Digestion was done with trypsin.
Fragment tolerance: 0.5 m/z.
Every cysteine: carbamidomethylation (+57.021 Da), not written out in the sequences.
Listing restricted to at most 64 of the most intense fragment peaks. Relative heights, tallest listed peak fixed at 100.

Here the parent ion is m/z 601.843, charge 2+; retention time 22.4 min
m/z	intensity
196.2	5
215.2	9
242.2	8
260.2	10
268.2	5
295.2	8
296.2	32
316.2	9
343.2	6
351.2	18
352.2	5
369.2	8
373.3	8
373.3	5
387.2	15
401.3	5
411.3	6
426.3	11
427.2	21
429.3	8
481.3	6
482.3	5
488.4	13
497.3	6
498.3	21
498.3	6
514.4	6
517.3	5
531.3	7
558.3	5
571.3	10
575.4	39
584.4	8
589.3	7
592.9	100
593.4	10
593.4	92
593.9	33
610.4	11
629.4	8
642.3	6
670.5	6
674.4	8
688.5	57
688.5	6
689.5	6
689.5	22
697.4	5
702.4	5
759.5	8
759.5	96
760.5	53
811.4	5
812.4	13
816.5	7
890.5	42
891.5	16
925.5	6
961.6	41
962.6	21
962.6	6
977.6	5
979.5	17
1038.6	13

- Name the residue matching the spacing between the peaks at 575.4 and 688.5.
  Spacing 113.1 -> leucine or isoleucine (L/I), residue mass 113.1.

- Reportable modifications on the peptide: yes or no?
  No modification to report.

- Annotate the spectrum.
    260.2 y_2
  373.3 y_3
  488.4 y_4
  575.4 y_5
  688.5 y_6
  759.5 y_7
  890.5 y_8
  961.6 y_9
  481.3 y_9++
  558.3 y_5-NH3
  670.5 y_6-H2O
  295.2 b_3-H2O
  296.2 b_3-NH3
  426.3 b_4-H2O
  427.2 b_4-NH3
  497.3 b_5-H2O
  498.3 b_5-NH3
  610.4 b_6-H2O
  697.4 b_7-H2O
  812.4 b_8-H2O
  925.5 b_9-H2O
  1038.6 b_10-H2O
  592.9 parent-H2O++
  760.5 y_7 13C
  891.5 y_8 13C
  962.6 y_9 13C

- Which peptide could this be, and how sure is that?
  1. QIAMALSDILK 99%

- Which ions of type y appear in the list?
  y2, y3, y4, y5, y6, y7, y8 and y9.

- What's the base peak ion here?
  The signal at m/z 592.9 is annotated parent-H2O++: the whole peptide after loss of water.